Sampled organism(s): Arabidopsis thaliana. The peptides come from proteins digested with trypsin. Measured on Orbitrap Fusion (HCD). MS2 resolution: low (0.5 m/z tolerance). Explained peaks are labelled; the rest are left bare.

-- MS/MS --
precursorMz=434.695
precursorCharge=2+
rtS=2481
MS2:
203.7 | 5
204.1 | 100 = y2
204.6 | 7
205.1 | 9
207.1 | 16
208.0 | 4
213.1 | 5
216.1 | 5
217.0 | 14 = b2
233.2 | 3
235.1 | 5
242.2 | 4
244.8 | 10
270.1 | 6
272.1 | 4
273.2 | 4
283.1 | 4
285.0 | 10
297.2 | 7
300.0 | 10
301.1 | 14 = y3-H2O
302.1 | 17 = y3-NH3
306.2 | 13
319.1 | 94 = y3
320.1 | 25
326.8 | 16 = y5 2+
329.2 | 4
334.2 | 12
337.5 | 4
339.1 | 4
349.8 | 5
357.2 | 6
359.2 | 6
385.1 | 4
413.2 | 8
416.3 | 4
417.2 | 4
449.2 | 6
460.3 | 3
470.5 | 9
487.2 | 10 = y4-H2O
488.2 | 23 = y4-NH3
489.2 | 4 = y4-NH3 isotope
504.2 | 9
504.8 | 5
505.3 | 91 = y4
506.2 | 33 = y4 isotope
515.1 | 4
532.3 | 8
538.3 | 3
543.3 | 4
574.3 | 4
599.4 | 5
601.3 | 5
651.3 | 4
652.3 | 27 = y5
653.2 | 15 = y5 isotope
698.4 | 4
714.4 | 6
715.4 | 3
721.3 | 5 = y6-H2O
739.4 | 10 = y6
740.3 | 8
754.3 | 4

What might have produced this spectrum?
ESFWDGK [0.99]

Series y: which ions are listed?
y2, y3, y4, y5 and y6.

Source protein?
5-methyltetrahydropteroyltriglutamate--homocysteine methyltransferase 1 (MS1, O50008), residues 22 to 28; the same sequence is also encoded elsewhere (other genes: 9).

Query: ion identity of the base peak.
That's y2 at m/z 204.1, in other words the last 2 residues (GK), charge 1+.